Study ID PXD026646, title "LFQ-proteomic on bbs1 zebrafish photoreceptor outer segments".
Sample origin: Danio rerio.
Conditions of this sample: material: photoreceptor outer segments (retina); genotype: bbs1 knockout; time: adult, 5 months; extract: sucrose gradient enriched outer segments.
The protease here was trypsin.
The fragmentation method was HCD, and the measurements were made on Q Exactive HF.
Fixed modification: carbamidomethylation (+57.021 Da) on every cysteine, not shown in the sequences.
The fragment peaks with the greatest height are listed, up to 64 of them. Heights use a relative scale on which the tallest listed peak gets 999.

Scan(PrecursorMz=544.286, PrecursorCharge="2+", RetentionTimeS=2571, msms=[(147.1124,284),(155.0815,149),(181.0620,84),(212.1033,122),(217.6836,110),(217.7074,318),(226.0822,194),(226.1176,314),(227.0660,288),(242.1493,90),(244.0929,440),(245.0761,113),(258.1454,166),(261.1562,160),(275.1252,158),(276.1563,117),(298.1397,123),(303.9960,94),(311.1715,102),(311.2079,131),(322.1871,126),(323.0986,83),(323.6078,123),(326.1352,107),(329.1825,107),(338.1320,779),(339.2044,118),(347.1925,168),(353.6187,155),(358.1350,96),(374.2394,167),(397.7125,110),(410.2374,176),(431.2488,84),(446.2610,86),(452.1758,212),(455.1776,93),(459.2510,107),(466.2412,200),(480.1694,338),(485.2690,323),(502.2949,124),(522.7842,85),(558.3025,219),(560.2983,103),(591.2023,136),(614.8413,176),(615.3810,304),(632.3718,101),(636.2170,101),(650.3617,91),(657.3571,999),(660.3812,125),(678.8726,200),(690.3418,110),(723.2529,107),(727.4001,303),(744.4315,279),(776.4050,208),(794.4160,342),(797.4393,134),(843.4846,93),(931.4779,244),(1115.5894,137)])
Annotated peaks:
147.1124	y1
261.1562	y2
374.2394	y3
502.2949	y4
615.3810	y5
744.4315	y6
843.4846	y7
245.0761	b2
485.2690	y4-NH3
727.4001	y6-NH3
227.0660	b2-H2O
326.1352	b3-H2O
455.1776	b4-H2O
Suggested sequence: EDVELQLNK
Confidence: very high, 99%
Share of listed intensity explained: 22% | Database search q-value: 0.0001 | Protein: Sorting and assembly machinery component 50 homolog B (samm50b, Q5U3I0) | Residues: 298-306 | Taxon: Danio rerio | Observed mass: 1086.557 Da | Residues whose order the peaks leave open: E1-D2